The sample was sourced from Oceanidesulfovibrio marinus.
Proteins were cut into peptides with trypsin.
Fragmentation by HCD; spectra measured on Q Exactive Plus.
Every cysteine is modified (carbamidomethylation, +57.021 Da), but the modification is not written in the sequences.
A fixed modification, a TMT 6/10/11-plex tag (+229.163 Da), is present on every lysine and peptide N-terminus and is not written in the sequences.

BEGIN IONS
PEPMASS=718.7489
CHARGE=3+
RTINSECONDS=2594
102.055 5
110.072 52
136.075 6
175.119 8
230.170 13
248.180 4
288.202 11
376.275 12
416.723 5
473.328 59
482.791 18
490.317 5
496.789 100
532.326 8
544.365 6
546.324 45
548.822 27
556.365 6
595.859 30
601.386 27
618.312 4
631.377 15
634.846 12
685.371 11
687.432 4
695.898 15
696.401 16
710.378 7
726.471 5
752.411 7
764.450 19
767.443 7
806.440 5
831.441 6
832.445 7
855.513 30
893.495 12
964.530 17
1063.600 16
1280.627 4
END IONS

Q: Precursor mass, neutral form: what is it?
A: 2153.225 Da, where the mass equals 3 times (m/z − 1.00728).

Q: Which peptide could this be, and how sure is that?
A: AAIALGEHVVAEYGAPK, 0.99

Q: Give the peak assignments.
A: 102.055: E immonium, 110.072: H immonium, 136.075: Y immonium, 230.170: tag ion, 376.275: y1, 473.328: y2, 496.789: b8 2+, 544.365: y3, 546.324: b9 2+, 556.365: b4, 595.859: b10 2+, 601.386: y4, 631.377: b11 2+, 695.898: b12 2+, 696.401: b12 2+ M+1, 726.471: b6, 764.450: y5, 855.513: b7, 893.495: y6, 964.530: y7, 1063.600: y8

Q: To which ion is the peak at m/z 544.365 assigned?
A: m/z 544.365 is identified as y3, representing the last 3 residues (APK), charge 1+.